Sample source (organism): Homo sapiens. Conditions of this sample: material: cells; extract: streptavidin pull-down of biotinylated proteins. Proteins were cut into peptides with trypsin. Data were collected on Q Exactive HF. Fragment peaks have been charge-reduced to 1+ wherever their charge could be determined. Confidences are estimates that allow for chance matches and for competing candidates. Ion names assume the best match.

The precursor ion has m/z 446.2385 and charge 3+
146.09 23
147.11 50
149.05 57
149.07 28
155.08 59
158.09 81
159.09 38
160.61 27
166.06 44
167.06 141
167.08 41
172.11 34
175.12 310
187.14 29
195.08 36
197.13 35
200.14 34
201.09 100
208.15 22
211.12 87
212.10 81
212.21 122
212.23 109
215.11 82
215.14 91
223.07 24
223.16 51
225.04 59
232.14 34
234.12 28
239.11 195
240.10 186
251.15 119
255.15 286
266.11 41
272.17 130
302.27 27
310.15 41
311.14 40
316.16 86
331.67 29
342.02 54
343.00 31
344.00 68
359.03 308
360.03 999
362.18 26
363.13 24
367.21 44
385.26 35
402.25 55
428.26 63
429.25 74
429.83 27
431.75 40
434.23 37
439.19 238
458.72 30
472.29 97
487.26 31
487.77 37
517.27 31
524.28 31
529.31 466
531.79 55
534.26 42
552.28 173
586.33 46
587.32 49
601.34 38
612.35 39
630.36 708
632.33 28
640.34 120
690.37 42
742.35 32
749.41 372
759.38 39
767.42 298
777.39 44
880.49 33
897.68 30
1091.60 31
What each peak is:
* 158.09 = y1-NH3
* 175.12 = y1
* 201.09 = int AE
* 223.16 = int LH-CO
* 239.11 = b2-H2O
* 240.10 = b2-NH3
* 251.15 = int LH
* 255.15 = y2-NH3
* 272.17 = y2
* 310.15 = b3-H2O
* 311.14 = b3-NH3
* 385.26 = y3
* 431.75 = y8-H2O^2+
* 439.19 = b4-H2O
* 472.29 = y4
* 529.31 = y5
* 531.79 = y10-H2O^2+
* 552.28 = b5-H2O
* 612.35 = y6-H2O
* 630.36 = y6
* 749.41 = y7-H2O
* 767.42 = y7
* 880.49 = y8
Putative peptide: QQAELHTGSLPR (99%)
Elemental formula: C56H93N19O19 | Theoretical neutral mass: 1335.6895 Da | Error: +3.1 ppm | Matched intensity: 50% | From protein: Acetyl-CoA carboxylase 1 (ACACA, Q13085) | Peptide ends: one end was not made by the enzyme | Order taken from the database: Q1-E4